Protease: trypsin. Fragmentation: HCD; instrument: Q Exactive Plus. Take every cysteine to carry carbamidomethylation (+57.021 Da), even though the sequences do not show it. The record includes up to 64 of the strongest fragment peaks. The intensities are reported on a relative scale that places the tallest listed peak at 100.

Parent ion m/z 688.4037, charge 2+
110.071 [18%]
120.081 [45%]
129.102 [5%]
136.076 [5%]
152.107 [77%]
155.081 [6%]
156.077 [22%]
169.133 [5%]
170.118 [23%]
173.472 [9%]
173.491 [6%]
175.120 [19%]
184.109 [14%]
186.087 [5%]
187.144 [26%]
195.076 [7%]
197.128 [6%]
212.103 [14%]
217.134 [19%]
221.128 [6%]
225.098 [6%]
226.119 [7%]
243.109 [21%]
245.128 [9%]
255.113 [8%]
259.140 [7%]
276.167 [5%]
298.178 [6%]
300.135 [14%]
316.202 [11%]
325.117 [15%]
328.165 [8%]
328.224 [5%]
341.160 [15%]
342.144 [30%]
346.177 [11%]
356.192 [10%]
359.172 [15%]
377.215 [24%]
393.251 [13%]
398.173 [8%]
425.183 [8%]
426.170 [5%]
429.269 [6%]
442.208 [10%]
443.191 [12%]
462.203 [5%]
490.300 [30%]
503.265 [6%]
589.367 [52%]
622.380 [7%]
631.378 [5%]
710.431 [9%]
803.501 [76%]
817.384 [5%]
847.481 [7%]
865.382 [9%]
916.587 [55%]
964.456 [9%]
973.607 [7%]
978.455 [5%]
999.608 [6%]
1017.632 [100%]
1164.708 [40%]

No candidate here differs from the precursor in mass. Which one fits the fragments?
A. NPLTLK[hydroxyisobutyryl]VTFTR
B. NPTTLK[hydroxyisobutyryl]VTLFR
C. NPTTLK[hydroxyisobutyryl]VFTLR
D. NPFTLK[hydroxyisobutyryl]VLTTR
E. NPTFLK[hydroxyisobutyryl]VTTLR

Candidate D. Totals of matched b and y ions: 5 for A, 4 for B, 4 for C, 12 for D and 8 for E.

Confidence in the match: fairly confident
Fragment annotation:
175.120 → y1
276.167 → y2
377.215 → y3
490.300 → y4
589.367 → y5
803.501 → y6
916.587 → y7
1017.632 → y8
1164.708 → y9
631.378 → y10^2
212.103 → b2
359.172 → b3
259.140 → y2-NH3
393.251 → y6-H2O^2
622.380 → y10-H2O^2
195.076 → b2-NH3
341.160 → b3-H2O
342.144 → b3-NH3
442.208 → b4-H2O
443.191 → b4-NH3
184.109 → a2
217.134 → int(PF-CO)
245.128 → int(PF)
328.165 → int(PFT-H2O)
328.224 → int(LK[hydroxyisobutyryl])
346.177 → int(PFT)
429.269 → int(TLK[hydroxyisobutyryl])
120.081 → imm(F)